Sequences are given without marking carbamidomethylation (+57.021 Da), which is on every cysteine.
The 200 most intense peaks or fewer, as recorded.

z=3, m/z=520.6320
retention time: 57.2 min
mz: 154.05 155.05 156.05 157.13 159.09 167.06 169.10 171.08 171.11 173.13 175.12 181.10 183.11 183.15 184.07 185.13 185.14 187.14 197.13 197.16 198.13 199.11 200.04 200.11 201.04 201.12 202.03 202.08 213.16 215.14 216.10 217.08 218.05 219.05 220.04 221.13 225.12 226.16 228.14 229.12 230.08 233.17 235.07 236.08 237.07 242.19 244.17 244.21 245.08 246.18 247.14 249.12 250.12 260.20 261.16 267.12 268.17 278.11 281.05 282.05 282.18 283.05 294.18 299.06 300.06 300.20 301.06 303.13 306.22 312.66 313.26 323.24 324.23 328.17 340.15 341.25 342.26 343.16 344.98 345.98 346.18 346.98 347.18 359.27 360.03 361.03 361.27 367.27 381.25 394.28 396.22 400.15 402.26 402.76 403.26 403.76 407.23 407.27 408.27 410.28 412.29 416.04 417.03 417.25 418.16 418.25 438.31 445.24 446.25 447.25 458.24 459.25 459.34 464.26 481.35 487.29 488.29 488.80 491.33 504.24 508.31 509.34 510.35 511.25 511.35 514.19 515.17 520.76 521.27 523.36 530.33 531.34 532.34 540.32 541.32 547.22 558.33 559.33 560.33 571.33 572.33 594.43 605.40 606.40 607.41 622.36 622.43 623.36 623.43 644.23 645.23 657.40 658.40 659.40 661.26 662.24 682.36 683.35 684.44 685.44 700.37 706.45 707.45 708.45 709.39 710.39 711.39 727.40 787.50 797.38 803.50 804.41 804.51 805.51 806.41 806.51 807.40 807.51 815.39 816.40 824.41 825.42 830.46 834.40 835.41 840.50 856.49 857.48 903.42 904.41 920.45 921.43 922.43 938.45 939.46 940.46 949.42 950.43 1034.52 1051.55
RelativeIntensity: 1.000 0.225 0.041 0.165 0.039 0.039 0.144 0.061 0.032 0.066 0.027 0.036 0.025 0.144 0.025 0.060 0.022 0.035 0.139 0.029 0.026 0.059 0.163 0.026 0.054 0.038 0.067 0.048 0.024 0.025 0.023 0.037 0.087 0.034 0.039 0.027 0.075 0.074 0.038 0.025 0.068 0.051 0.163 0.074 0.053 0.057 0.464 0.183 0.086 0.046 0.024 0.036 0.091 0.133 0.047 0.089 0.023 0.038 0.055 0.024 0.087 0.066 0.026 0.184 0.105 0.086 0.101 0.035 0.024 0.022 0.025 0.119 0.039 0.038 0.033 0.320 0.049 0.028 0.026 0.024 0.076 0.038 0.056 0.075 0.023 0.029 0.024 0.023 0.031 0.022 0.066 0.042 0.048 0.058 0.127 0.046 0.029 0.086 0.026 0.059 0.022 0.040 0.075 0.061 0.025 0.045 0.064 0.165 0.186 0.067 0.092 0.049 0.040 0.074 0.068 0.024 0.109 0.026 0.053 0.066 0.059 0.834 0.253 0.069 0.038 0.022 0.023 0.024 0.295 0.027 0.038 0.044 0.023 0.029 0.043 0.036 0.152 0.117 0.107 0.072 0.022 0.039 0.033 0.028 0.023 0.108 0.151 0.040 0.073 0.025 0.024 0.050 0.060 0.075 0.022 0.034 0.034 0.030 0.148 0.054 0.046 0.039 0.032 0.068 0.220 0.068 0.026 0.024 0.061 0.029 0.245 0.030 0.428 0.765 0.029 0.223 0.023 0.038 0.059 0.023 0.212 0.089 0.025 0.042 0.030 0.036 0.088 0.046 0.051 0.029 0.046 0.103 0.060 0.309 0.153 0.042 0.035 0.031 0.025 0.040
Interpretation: KLVPAINDSNTFIK
Confidence in the match: 0.99
Also possible: none in contention
PTMs: none
Elemental formula: C71H118N18O21
Error: +1.5 ppm
Explained intensity: 28%
Cleavages seen: 11 of 13
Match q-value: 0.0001
Protein match: Uncharacterized protein (EHI_083620, C4M946)
Location: 634-647
Measured neutral mass: 1558.874 Da
Order not shown by the fragments: K1-L2, I13-K14
Annotation: 260.20 (y2), 407.27 (y3), 508.31 (y4), 622.36 (y5), 709.39 (y6), 824.41 (y7), 938.45 (y8), 1051.55 (y9), 242.19 (b2), 341.25 (b3), 438.31 (b4), 509.34 (b5), 622.43 (b6), 806.41 (y7-H2O), 920.45 (y8-H2O), 921.43 (y8-NH3), 1034.52 (y9-NH3), 323.24 (b3-H2O), 324.23 (b3-NH3), 491.33 (b5-H2O), 605.40 (b6-NH3), 417.25 (b8-H2O^2), 313.26 (a3), 481.35 (a5), 594.43 (a6), 268.17 (internal VPA), 282.18 (internal PAI), 303.13 (internal SNT), 343.16 (internal IND), 381.25 (internal LVPA), 396.22 (internal PAIN), 418.16 (internal DSNT), 511.25 (internal PAIND), 342.26 (b3 isotope), 408.27 (y3 isotope), 510.35 (b5 isotope), 511.35 (b5 2nd isotope), 623.36 (y5 isotope), 623.43 (b6 isotope), 710.39 (y6 isotope), 711.39 (y6 2nd isotope), 807.40 (y7-H2O isotope), 825.42 (y7 isotope), 922.43 (y8-NH3 isotope), 939.46 (y8 isotope), 940.46 (y8 2nd isotope)

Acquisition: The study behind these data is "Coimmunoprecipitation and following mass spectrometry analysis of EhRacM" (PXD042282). Sampled organism(s): Entamoeba histolytica HM-1:IMSS. Recorded for this sample: strain: HM-1:IMSS; material: trophozoites; genotype: empty vector (pEhEx-HA mock); treatment: DSP crosslinking; medium: BIS medium; extract: anti-HA co-immunoprecipitation eluate. The proteins underwent trypsin digestion. Acquisition was done on Orbitrap Fusion Lumos.